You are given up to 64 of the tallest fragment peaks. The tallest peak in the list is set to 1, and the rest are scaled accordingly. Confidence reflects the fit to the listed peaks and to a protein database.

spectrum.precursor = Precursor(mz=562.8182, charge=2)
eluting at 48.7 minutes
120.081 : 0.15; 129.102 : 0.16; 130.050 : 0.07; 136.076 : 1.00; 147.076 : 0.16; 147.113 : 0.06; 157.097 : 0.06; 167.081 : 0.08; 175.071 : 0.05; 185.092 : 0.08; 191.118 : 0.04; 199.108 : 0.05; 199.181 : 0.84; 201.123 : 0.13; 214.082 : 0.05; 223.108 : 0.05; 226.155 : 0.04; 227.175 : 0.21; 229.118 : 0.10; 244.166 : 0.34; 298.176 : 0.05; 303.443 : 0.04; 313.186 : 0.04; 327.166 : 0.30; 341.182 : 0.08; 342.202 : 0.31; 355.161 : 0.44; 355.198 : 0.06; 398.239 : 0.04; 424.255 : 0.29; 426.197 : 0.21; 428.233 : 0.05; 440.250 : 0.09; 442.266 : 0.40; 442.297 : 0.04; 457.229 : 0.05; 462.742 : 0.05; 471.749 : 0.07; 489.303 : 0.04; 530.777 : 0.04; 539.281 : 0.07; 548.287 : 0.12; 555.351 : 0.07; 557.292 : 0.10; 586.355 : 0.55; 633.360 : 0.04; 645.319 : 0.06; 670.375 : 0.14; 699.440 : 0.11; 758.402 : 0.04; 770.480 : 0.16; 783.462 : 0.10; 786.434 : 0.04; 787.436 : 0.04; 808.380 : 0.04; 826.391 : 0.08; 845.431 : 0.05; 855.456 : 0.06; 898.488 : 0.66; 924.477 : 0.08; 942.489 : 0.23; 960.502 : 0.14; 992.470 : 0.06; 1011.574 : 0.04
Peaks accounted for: 147.113 [y1 +K]; 489.303 [y5]; 586.355 [y6 +P]; 699.440 [y7 +L]; 770.480 [y8 +A]; 355.161 [b4]; 426.197 [b5 +A]; 539.281 [b6 +L]; 129.102 [y1-18]; 327.166 [a4]
Best candidate: [-17.0265]-QSGVALPGSVVK
Probability correct: 0.90
Modified residues: cyclisation to pyroglutamate on the N-terminus | Chemical formula: C50H85N13O16 | Monoisotopic mass: 1123.6237 Da | Precursor mass error: -1.7 ppm | Explained intensity: 22% | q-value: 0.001 | Residues the ladder does not order: Q1-V4, G8-V11

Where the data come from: The study's record names Homo sapiens and Mycobacterium tuberculosis H37Rv. The proteins were cleaved with trypsin. Instrument for these spectra: Q Exactive HF-X.